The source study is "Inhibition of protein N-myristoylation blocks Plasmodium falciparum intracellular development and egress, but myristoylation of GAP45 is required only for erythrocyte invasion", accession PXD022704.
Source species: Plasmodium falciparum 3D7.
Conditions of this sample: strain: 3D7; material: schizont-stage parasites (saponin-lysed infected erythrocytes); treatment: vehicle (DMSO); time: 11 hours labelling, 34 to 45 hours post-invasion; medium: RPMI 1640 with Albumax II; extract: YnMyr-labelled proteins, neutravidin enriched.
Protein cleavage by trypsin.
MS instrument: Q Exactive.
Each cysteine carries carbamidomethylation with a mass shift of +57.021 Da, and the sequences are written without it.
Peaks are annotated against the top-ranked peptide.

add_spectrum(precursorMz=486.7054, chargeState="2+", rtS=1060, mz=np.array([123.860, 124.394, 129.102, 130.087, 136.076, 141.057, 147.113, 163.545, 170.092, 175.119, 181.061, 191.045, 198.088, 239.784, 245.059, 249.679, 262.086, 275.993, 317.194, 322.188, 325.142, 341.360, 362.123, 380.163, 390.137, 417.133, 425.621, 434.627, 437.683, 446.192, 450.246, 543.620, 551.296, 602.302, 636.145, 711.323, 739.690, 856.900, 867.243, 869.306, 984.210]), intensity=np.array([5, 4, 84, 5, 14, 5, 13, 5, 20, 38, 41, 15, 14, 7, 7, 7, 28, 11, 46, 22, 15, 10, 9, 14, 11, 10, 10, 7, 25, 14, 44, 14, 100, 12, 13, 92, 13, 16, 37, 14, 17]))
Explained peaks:
175.119  y1 +R
322.188  y2 +F
450.246  y3 +Q
551.296  y4 +T
711.323  y5 +C
262.086  b2 +NM(ox)
198.088  b2-CH4SO
245.059  b2-NH3
Top candidate: NM(ox)CTQFR [0.99]
PTMs: oxidation on M2
Formula: C38H61N13O13S2
Precursor mass error: +1.0 ppm
Explained intensity: 39%
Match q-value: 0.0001
Organism: Plasmodium falciparum
Measured neutral mass: 971.396 Da
Stretches of unproven order: N1-M2